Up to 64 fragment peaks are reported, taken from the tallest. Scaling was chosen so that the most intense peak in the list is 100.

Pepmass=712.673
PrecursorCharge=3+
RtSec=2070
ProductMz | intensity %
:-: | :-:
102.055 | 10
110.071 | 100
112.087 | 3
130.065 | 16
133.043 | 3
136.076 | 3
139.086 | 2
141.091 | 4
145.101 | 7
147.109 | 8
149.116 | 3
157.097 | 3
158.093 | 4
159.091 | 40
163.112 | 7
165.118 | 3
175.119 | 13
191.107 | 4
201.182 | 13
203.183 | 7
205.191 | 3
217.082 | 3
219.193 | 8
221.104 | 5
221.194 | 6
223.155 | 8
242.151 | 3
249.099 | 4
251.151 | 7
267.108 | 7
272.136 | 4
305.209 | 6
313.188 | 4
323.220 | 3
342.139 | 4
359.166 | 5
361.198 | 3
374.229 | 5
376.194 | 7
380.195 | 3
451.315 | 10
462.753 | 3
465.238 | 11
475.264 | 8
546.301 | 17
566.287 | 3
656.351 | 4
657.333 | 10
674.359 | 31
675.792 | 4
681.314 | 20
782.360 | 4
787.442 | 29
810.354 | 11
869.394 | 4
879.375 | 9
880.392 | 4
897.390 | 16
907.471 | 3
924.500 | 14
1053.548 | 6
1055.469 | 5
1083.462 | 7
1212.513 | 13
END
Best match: [iTRAQ8plex]-C[Carbamidomethyl]TDESWEHLQAVSNR [0.99]
Calculated mass: 2135.0009 Da | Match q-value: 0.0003 | Protein's organism: Capra hircus | Observed mass: 2134.997 Da | Residues the ladder does not order: S13-N14
Marked peaks:
175.119 → y1
376.194 → y3
475.264 → y4
546.301 → y5
674.359 → y6
787.442 → y7
924.500 → y8
462.753 → y8++
1053.548 → y9
465.238 → b1
566.287 → b2
681.314 → b3
810.354 → b4
897.390 → b5
1083.462 → b6
1212.513 → b7
158.093 → y1-NH3
272.136 → y2-NH3
359.166 → y3-NH3
656.351 → y6-H2O
657.333 → y6-NH3
907.471 → y8-NH3
879.375 → b5-H2O
782.360 → a4
869.394 → a5
1055.469 → a6
217.082 → internal TD
223.155 → internal HL-CO
242.151 → internal LQ
249.099 → internal EH-H2O
251.151 → internal HL
267.108 → internal EH
313.188 → internal LQA
380.195 → internal EHL
102.055 → imm E
110.071 → imm H
112.087 → imm R-NH3
133.043 → imm C(cam)
159.091 → imm W

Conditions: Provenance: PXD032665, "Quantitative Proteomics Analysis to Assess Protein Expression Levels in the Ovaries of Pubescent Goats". The material is from Capra hircus. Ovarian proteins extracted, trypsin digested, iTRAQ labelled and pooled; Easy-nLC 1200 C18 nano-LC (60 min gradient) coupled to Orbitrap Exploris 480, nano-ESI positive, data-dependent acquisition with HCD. Experimental condition: strain: Anhui white goat; material: ovary; itraq mix: prepubertal and pubertal ovaries. For digestion, trypsin was used.